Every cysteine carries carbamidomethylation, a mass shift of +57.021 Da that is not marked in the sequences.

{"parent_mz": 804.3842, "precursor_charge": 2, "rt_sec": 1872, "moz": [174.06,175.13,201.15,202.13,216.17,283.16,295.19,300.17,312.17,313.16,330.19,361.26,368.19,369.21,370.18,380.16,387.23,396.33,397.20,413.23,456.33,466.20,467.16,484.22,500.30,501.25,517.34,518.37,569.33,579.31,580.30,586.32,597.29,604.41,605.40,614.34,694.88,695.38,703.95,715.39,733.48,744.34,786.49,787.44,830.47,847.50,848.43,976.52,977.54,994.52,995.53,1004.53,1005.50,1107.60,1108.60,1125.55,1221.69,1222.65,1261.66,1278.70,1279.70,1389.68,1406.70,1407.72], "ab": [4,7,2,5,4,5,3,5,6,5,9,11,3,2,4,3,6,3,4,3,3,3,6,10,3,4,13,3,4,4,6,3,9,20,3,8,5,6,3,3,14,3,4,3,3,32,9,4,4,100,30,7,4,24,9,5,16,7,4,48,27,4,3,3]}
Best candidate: NSQGNIFNESGVWR (very strong)
PTMs: none
Theoretical neutral mass: 1606.7488 Da
Mass error: +3.1 ppm
Taxon: Nitrosopumilus maritimus
Measured neutral mass: 1606.754 Da
Annotated peaks:
175.13  y1 +R
361.26  y2 +W
517.34  y4 +GV
604.41  y5 +S
733.48  y6 +E
847.50  y7 +N
994.52  y8 +F
1107.60  y9 +I
1221.69  y10 +N
1278.70  y11 +G
1406.70  y12 +Q
703.95  y12^2
202.13  b2 +NS
330.19  b3 +Q
387.23  b4 +G
501.25  b5 +N
614.34  b6 +I
1004.53  b9 +FNE
500.30  y4-NH3
715.39  y6-H2O
830.47  y7-NH3
1261.66  y11-NH3
1389.68  y12-NH3
312.17  b3-H2O
370.18  b4-NH3
484.22  b5-NH3
597.29  b6-NH3
744.34  b7-NH3
174.06  a2
518.37  y4 13C
605.40  y5 13C
848.43  y7 13C
995.53  y8 13C
1005.50  b9 13C
1108.60  y9 13C
1222.65  y10 13C
1279.70  y11 13C

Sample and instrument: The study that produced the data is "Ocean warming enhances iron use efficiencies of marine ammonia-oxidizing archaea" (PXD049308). The sample was prepared from Nitrosopumilus maritimus SCM1. The sample: strain: SCM1; material: whole cells; medium: trace metal clean medium with 1 mM ammonia. Cleavage enzyme: trypsin. Acquisition was done on Orbitrap Fusion. Low-resolution MS/MS; allow 0.5 m/z on fragment masses.